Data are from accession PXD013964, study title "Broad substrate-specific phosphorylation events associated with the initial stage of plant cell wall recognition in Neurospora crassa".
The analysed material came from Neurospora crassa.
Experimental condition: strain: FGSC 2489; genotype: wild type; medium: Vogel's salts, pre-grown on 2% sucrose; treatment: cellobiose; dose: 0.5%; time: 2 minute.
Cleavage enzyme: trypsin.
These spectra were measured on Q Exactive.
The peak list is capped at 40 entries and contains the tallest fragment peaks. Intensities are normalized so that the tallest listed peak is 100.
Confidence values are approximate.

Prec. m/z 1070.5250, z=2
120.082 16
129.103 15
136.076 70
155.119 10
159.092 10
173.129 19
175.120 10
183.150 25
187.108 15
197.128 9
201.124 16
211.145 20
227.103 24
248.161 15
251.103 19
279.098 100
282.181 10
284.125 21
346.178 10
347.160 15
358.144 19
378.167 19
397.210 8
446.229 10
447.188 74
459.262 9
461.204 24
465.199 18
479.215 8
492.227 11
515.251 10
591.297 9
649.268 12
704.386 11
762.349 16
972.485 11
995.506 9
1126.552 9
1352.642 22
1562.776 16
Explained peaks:
b2	279.10
b4-H2O	447.19
imm Y	136.08
int IP-CO	183.15
int PE	227.10
y11	1352.64
int IP	211.15
int SI-CO	173.13
b3	378.17
a2	251.10
int PEM	358.14
b4	465.20
y13	1562.78
int PEMYQL	762.35
int SI	201.12
y2	248.16
int VS	187.11
y1-H2O	129.10
int PEMYQ	649.27
y6	704.39
y4	492.23
y8	995.51
y5	591.30
y9	1126.55
Putative peptide: YDVSIPLPEMYQLVEDTK, probability 0.99
Mods: none
Theoretical neutral mass: 2139.0446 Da
Species: Neurospora crassa
Observed mass: 2139.035 Da
Order not shown by the fragments: Y1-D2, P6-L7, P8-E9, Y11-Q12, E15-D16, T17-K18